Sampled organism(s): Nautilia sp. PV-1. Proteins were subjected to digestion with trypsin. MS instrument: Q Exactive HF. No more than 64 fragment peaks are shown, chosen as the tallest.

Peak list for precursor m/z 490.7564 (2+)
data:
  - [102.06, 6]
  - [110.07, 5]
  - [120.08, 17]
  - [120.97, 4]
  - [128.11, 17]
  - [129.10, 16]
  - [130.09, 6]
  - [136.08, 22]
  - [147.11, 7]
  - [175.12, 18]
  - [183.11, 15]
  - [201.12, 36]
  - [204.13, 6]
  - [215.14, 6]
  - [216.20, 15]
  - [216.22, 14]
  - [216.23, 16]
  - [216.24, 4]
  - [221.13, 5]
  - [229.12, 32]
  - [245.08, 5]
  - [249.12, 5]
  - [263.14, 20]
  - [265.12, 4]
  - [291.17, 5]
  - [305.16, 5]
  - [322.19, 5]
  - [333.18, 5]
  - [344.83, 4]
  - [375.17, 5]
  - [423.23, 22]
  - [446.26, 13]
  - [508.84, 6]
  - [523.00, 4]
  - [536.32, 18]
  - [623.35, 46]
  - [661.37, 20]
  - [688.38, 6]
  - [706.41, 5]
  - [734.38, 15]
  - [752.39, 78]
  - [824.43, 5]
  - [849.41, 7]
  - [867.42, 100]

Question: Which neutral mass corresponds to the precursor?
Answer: With 1.00728 as the proton mass, (m/z − 1.00728) × 2 = 979.498 Da.

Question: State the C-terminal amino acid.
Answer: Arginine (R)

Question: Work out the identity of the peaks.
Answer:
  175.12 y1
  322.19 y2
  423.23 y3
  536.32 y4
  623.35 y5
  752.39 y6
  867.42 y7
  229.12 b2
  305.16 y2-NH3
  734.38 y6-H2O
  849.41 y7-H2O
  201.12 a2
  215.14 internal LT
  221.13 internal TF-CO
  245.08 internal DE
  249.12 internal TF
  102.06 imm(E)
  120.08 imm(F)

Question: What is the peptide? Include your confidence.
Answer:
  IDESLTFR: 0.99

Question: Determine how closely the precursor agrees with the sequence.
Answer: The calculated m/z equals 490.7560; accordingly, the error equals +0.8 ppm.

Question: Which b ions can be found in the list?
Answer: b2.

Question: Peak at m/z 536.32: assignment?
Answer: The identity of the m/z 536.32 peak is y4: the last 4 residues (LTFR), charge 1+.

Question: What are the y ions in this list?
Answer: y1, y2, y3, y4, y5, y6 and y7.